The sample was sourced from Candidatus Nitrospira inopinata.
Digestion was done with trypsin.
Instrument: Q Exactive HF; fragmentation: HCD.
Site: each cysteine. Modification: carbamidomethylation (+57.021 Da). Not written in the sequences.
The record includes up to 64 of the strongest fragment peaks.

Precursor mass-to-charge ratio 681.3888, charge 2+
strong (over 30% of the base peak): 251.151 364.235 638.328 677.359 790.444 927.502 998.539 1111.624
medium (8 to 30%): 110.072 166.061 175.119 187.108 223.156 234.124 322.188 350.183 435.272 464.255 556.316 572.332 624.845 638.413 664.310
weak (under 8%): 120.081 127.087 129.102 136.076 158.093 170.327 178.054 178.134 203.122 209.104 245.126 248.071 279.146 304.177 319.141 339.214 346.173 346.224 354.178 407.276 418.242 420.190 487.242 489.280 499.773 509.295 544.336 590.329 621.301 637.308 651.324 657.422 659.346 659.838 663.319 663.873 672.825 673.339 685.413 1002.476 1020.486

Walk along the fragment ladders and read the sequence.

Taking the precursor at m/z 681.3888 with its charge of 2+, we get a neutral mass of 1360.763 Da.

y ions in order from the C-terminus, measured from water plus a proton (19.018):
y1 175.119: +156.101 = R
y(n) 418.242: +243.123 = a gap consistent with D + K, or R + S
y(n) 489.280: +71.038 = A
y(n) 590.329: +101.049 = T
y(n) 677.359: +87.030 = S
y(n) 790.444: +113.085 = L/I
y(n) 927.502: +137.058 = H
y(n) 998.539: +71.037 = A
y(n) 1111.624: +113.085 = L/I
Gap between the last y ion and the whole peptide (MH+): 250.15 = a gap consistent with H + L/I

b ladder as read from the N-terminus, with a proton (1.007) as the base:
b2 251.151: +250.144 = a gap consistent with H + L/I
b3 364.235: +113.084 = L/I
b4 435.272: +71.037 = A
b5 572.332: +137.060 = H
b6 685.413: +113.081 = L/I

These singly charged ions give only part of the sequence: <250.144>LAHLSTA<243.123>R. L = Leu or Ile.

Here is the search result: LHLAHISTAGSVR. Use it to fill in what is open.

250.144 = LH (calculated 250.143)
243.123 = GSV (calculated 243.122)
Calculated mass 1360.758 Da; observed 1360.763 Da.

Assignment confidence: 0.99
Interpreted peaks: {"175.119": "y1", "418.242": "y4", "489.280": "y5", "590.329": "y6", "677.359": "y7", "790.444": "y8", "927.502": "y9", "464.255": "y9^2", "998.539": "y10", "499.773": "y10^2", "1111.624": "y11", "556.316": "y11^2", "624.845": "y12^2", "251.151": "b2", "364.235": "b3", "435.272": "b4", "572.332": "b5", "685.413": "b6", "158.093": "y1-NH3", "659.346": "y7-H2O", "346.224": "b3-H2O", "223.156": "a2", "407.276": "a4", "544.336": "a5", "657.422": "a6", "187.108": "internal SV", "209.104": "internal AH", "322.188": "internal HLA", "110.072": "immonium H"}